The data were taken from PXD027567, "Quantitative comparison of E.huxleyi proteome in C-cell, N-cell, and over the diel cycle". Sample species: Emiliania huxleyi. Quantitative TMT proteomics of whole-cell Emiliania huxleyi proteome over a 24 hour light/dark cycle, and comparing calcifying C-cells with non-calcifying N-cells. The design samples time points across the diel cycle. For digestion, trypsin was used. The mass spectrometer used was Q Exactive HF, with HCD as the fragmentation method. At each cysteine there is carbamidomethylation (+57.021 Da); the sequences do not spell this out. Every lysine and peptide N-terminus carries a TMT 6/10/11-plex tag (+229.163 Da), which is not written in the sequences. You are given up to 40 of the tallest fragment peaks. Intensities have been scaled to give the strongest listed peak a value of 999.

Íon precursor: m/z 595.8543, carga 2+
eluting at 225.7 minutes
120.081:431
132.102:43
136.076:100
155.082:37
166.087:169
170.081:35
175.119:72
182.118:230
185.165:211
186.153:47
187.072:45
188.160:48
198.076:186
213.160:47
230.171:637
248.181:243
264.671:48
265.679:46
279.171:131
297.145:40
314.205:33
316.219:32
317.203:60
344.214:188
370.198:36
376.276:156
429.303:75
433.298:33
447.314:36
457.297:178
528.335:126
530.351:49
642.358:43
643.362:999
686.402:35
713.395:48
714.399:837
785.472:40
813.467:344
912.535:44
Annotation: 643.362 = b4; 714.399 = b5; 230.171 = whole tag; 120.081 = Imm-F; 813.467 = b6; 185.165 = VI-CO internal; 344.214 = b1; 457.297 = b2; 166.087 = y1; 279.171 = y2; 528.335 = b3; 429.303 = a2; 213.160 = VI internal; 187.072 = AD internal; 912.535 = b7; 785.472 = a6; 686.402 = a5; 316.219 = a1
Match: NLADAVVIF [confident]
Modified residues: only the fixed ones; Molecular formula: C53[13C]4H92N11[15N]O15; Calculated mass: 1189.6910 Da; Mass error: +2.6 ppm; Intensity explained: 73%; Bonds covered: 8 of 8; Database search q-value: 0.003